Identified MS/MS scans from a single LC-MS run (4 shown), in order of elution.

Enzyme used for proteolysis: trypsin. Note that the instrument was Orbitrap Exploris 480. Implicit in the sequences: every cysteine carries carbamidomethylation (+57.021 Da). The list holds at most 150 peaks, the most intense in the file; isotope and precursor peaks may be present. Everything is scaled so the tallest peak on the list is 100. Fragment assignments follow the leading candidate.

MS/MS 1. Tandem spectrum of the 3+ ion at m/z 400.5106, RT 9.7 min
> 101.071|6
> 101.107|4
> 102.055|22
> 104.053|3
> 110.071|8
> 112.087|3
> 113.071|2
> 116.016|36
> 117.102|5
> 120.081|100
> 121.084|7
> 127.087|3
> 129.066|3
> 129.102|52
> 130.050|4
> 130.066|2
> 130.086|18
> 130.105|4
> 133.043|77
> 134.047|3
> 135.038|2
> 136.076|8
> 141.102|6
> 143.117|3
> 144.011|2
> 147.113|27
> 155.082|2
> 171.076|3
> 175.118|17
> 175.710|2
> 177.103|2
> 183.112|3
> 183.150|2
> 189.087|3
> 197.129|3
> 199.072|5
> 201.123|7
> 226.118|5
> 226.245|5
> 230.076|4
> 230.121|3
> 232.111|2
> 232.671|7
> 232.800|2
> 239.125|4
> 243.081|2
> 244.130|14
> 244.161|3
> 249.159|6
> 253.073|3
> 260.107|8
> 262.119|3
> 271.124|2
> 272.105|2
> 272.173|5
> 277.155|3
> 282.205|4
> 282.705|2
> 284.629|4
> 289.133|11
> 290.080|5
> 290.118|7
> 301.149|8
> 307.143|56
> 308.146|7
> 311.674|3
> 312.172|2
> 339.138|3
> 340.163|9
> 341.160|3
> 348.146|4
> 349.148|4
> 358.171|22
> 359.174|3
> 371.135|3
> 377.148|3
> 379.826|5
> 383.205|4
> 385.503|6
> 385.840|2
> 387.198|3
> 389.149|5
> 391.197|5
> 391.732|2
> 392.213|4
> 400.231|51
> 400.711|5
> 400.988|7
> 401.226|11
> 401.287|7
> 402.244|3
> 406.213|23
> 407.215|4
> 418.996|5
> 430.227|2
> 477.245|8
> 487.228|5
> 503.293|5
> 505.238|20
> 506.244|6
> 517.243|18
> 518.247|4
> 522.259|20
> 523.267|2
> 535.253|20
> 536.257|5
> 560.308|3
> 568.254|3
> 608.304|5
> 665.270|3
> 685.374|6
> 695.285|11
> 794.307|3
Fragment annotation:
immonium F 120.081
immonium C(cam) 133.043
y2 307.143
y1-H2O 129.102
y1 147.113
y3 406.213
immonium E 102.055
b4 358.171
b5 505.238
y4 535.253
y1-NH3 130.086
y4-H2O 517.243
b2 244.130
y5 695.285
y2-H2O 289.133
b4-H2O 340.163
a5 477.245
b3 301.149
internal VC 260.107
y2 isotope 308.146
immonium F isotope 121.084
y2-NH3 290.118
b5 isotope 506.244
y4 isotope 536.257
internal CE 290.080
b2-H2O 226.118
b7-NH3++ 389.149
b5-H2O 487.228
y4-H2O isotope 518.247
y3 isotope 407.215
a1 101.107
y5++ 348.146
internal DGG 230.076
b6 665.270
b4-NH3++ 171.076
internal DGGF 377.148
immonium C(cam) isotope 134.047
internal GGF 262.119
y5-H2O++ 339.138
b4 isotope 359.174
b7 794.307
internal VC-CO 232.111
Putative IDs:
  KDGGFCEVCK: almost certain, 99%
Formula: C49H78N14O17S2

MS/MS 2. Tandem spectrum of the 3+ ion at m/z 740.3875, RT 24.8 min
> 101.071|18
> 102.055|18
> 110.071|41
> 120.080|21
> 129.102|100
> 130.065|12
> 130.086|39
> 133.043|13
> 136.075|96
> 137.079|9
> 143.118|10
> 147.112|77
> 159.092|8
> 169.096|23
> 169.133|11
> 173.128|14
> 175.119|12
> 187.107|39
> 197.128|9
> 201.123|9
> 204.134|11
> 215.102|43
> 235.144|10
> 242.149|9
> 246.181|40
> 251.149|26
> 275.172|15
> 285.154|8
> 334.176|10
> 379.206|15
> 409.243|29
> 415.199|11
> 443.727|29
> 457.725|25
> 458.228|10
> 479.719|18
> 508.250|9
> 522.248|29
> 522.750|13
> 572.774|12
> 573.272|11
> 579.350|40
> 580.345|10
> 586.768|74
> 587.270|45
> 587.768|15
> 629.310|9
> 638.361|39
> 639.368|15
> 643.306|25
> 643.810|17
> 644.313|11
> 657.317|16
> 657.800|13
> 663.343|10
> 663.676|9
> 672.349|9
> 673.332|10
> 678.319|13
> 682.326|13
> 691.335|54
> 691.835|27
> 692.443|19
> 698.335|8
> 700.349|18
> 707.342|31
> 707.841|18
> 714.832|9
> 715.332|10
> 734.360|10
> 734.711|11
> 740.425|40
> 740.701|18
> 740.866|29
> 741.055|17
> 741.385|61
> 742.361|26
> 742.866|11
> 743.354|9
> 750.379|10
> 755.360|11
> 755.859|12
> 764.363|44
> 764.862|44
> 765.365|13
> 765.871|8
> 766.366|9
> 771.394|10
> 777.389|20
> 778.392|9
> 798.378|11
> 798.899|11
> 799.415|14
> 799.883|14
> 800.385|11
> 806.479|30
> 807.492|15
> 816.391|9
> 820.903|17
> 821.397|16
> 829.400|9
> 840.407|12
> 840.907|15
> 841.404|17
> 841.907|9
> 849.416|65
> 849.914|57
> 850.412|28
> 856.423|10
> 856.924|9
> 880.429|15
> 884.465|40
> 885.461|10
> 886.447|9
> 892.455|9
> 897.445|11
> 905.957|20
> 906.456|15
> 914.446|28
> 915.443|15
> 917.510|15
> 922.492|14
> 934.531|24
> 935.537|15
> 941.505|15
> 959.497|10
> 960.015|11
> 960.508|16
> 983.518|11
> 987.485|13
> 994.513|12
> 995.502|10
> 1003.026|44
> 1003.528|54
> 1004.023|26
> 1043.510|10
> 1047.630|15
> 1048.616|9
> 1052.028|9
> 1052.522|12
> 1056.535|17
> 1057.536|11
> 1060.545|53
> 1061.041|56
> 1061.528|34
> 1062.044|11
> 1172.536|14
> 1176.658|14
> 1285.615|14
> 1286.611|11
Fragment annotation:
y1-H2O 129.102
immonium Y 136.075
y1 147.112
b10++ 586.768
b15++ 849.416
b15++ isotope 849.914
y18++ isotope 1061.041
y17++ isotope 1003.528
y18++ 1060.545
b10++ isotope 587.270
b13++ isotope 764.862
y17++ 1003.026
b13++ 764.363
b2 215.102
immonium H 110.071
y2 246.181
y5 579.350
y1-NH3 130.086
a2 187.107
b12++ 707.342
y7 806.479
b9++ 522.248
y3 409.243
b15++ 2nd isotope 850.412
b8 914.446
y17++ 2nd isotope 1004.023
b11++ 643.306
b8++ 457.725
y8 934.531
b7 777.389
b16++ 905.957
y6 692.443
immonium Q 101.071
b12++ isotope 707.841
immonium E 102.055
b11++ isotope 643.810
b14++ 820.903
b15-NH3++ isotope 841.404
b8 isotope 915.443
b16++ isotope 906.456
y8 isotope 935.537
y8-NH3 917.510
b10++ 2nd isotope 587.768
b15-NH3++ 840.907
y9 1047.630
y15-NH3++ 922.492
b11 1285.615
b10 1172.536
y10 1176.658
b17++ 987.485
b6 678.319
b9++ isotope 522.750
b13++ 2nd isotope 765.365
b13-NH3++ 755.859
y17-NH3++ 994.513
y18-NH3++ isotope 1052.522
b15-H2O++ 840.407
parent-NH3+++ 734.711
b13-H2O++ 755.360
b11++ 2nd isotope 644.313
b11 isotope 1286.611
b16-NH3++ 897.445
y16++ 959.497
b8++ isotope 458.228
internal GLY 334.176
y18-NH3++ 1052.028
b15-NH3++ 2nd isotope 841.907
internal LQ 242.149
a8 886.447
b7 isotope 778.392
immonium Y isotope 137.079
internal NLG 285.154
b12-H2O++ 698.335
b13++ 3rd isotope 765.871
Putative IDs:
  VDSGYRVHEELQNLGLYVK: almost certain, 99%
Formula: C99H155N27O31

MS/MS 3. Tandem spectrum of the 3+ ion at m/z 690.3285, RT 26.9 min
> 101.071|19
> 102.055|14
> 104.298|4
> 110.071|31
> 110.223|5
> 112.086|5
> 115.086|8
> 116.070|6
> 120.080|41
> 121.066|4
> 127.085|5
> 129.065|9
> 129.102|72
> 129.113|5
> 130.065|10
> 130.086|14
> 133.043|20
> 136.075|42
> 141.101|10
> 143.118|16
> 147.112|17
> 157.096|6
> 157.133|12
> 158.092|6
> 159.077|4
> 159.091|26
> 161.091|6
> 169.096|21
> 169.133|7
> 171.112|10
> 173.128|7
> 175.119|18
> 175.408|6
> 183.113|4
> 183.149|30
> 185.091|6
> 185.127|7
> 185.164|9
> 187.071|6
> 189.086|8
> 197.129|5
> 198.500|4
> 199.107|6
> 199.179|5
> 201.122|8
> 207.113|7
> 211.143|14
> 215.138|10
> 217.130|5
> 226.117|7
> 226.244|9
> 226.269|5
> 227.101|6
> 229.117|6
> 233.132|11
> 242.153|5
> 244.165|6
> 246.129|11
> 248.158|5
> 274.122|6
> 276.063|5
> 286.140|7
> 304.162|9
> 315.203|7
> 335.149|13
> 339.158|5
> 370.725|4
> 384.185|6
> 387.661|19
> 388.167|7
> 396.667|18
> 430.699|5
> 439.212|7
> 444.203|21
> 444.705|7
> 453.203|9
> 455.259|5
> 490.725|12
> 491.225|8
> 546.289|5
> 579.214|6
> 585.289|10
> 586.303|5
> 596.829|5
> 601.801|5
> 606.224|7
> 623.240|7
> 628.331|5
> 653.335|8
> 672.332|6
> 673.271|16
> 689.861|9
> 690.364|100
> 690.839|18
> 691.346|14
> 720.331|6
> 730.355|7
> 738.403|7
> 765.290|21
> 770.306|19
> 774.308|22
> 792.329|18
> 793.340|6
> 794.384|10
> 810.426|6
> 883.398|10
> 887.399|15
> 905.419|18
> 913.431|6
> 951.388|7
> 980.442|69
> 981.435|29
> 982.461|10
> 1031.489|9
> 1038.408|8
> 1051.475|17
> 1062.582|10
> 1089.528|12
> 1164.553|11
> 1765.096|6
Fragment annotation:
y7 980.442
immonium F 120.080
immonium H 110.071
b7-H2O 774.308
b8-H2O++ 444.203
immonium C(cam) 133.043
immonium Q 101.071
y5 770.306
b7-H2O++ 387.661
b7 792.329
b8 905.419
b7++ 396.667
y1 175.119
y8 1051.475
b8-H2O 887.399
immonium E 102.055
y2 335.149
y7++ 490.725
b10 1089.528
y9 1164.553
y6 883.398
b8++ 453.203
y7++ isotope 491.225
y4 623.240
b8-H2O++ isotope 444.705
b5 606.224
y1-NH3 158.092
immonium R-NH3 112.086
immonium R 129.113
Putative IDs:
  HSHDEVSILAPLFQCCR: almost certain, 99%
Formula: C88H137N27O27S2

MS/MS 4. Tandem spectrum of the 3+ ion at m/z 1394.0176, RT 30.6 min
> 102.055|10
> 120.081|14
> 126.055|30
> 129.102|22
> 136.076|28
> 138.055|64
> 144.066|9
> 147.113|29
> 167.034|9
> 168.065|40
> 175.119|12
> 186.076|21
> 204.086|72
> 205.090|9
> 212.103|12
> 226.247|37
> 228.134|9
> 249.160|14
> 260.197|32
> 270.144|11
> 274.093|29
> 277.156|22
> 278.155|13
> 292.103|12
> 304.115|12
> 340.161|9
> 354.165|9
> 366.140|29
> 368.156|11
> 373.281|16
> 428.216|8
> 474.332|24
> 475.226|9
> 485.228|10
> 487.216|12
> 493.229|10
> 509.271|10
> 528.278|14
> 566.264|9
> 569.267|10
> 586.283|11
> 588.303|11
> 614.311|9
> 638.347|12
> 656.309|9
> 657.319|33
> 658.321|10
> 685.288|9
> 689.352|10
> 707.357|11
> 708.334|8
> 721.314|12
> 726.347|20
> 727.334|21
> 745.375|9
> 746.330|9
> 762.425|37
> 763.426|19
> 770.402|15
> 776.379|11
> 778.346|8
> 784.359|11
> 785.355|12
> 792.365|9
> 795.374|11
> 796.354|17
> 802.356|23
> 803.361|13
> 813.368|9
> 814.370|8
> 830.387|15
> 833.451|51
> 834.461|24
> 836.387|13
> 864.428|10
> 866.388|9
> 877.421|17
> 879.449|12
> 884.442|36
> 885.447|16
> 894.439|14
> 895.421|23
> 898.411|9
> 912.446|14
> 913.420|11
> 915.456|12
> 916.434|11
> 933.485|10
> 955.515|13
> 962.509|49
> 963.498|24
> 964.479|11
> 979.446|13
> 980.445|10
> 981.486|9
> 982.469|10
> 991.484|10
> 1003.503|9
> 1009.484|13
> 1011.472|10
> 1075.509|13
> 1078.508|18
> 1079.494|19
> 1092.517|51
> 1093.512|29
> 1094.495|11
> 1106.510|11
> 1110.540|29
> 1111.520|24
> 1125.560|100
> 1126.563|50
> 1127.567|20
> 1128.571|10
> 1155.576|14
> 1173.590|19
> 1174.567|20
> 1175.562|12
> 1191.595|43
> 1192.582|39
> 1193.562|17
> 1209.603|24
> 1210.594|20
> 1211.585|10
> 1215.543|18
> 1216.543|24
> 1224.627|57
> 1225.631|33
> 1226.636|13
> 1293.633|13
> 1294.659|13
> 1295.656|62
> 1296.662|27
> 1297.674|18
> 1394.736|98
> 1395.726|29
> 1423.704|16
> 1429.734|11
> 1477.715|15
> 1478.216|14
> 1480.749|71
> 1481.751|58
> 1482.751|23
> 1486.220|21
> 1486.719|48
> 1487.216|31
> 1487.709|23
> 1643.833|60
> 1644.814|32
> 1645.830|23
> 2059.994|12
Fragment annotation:
y9 1125.560
y13 1480.749
y11 1295.656
y14 1643.833
y13 isotope 1481.751
y10 1224.627
y7 833.451
b10-H2O 1092.517
y9 isotope 1126.563
y8 962.509
y28++ isotope 1486.719
b11-H2O 1191.595
b11-NH3 1192.582
y6 762.425
y10 isotope 1225.631
y2 260.197
y28++ 2nd isotope 1487.216
y1 147.113
b10 1110.540
b10-H2O isotope 1093.512
immonium Y 136.076
y11 isotope 1296.662
y7 isotope 834.461
b11 1209.603
y4 474.332
y28++ 3rd isotope 1487.709
y13 2nd isotope 1482.751
b2 277.156
y1-H2O 129.102
y28++ 1486.220
y9 2nd isotope 1127.567
y6 isotope 763.426
y11 2nd isotope 1297.674
b8-H2O 877.421
y12 1423.704
y3 373.281
y28-NH3++ 1477.715
a2 249.160
y28-NH3++ isotope 1478.216
y24++ 1293.633
b9 1009.484
y10 2nd isotope 1226.636
internal STD 304.115
y18 2059.994
internal PN 212.103
internal PTA 270.144
b7-H2O 776.379
b5-H2O 588.303
b6 707.357
b6-H2O 689.352
b9-H2O 991.484
immonium E 102.055
internal YISE 493.229
y9 3rd isotope 1128.571
a9 981.486
internal PTAAS 428.216
Putative IDs:
  IYISETSTNTVPNSSPTAASVSTDIYGQAVYEACQTILK: almost certain, 99%
Formula: C181H287N45O66S